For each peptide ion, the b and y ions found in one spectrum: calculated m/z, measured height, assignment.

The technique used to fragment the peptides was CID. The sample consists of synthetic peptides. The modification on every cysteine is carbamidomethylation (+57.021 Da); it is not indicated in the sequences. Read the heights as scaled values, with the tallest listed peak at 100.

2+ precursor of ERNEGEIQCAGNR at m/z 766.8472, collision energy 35
289.162 0.6 y2; 346.183 3.1 y3;
353.158 2.3 y6++; 358.154 1.5 b6++;
400.194 5.8 b3; 417.220 6.4 y4;
502.733 0.3 y9++; 529.237 22.7 b4;
577.251 10.8 y5; 586.258 3.1 b5;
594.259 2.1 b10++; 622.770 8.6 b11++;
624.275 5.3 y11++; 679.791 7.3 b12++;
702.326 100.0 y12++; 705.310 17.5 y6;
715.301 20.8 b6; 818.394 26.7 y7;
828.385 9.0 b7; 947.436 1.1 y8;
956.443 11.1 b8; 1004.458 39.7 y9;
1116.474 0.7 b9; 1133.500 6.3 y10;
1187.511 4.7 b10; 1244.532 3.3 b11;
1247.543 14.5 y11; 1358.575 11.3 b12;
1403.644 1.1 y12

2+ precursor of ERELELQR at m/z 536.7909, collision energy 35
175.119 2.7 y1; 286.151 2.8 b2;
303.178 1.2 y2; 415.194 1.0 b3;
416.262 10.1 y3; 472.270 37.3 y7++;
528.278 100.0 b4; 545.304 1.7 y4;
657.320 7.5 b5; 658.388 6.1 y5;
770.404 3.8 b6; 787.431 6.9 y6;
898.463 6.4 b7; 943.532 0.1 y7

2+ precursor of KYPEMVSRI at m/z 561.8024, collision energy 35
288.203 0.6 y2; 292.166 14.6 b2;
303.176 0.1 y5++; 325.154 0.1 b5++;
375.235 4.7 y3; 389.218 0.4 b3;
416.223 22.9 y7++; 418.205 0.2 b7++;
474.303 3.8 y4; 496.255 6.7 b8++;
497.755 42.6 y8++; 518.261 3.2 b4;
605.344 7.3 y5; 649.301 1.1 b5;
734.387 3.8 y6; 748.370 1.3 b6;
831.439 100.0 y7; 835.402 0.7 b7;
991.503 1.1 b8; 994.503 16.5 y8

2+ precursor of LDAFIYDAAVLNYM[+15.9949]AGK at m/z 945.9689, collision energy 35
275.171 1.2 y3; 300.155 1.4 b3;
422.207 8.5 y4; 447.224 7.6 b4;
456.236 0.5 y8++; 527.273 0.6 y10++;
560.308 11.6 b5; 585.270 18.5 y5;
699.313 83.5 y6; 723.371 7.9 b6;
796.395 7.2 y14++; 812.397 100.0 y7;
831.913 4.3 y15++; 838.398 11.2 b7;
889.427 3.6 y16++; 909.435 18.4 b8;
911.466 55.9 y8; 980.472 28.6 b9;
982.503 36.5 y9; 1053.540 20.6 y10;
1079.541 64.7 b10; 1168.567 30.3 y11;
1192.625 39.3 b11; 1306.668 13.1 b12;
1331.630 68.9 y12; 1444.714 16.6 y13;
1469.731 8.4 b13; 1591.782 1.7 y14;
1616.766 8.1 b14; 1662.820 0.3 y15;
1687.804 5.5 b15; 1744.825 3.8 b16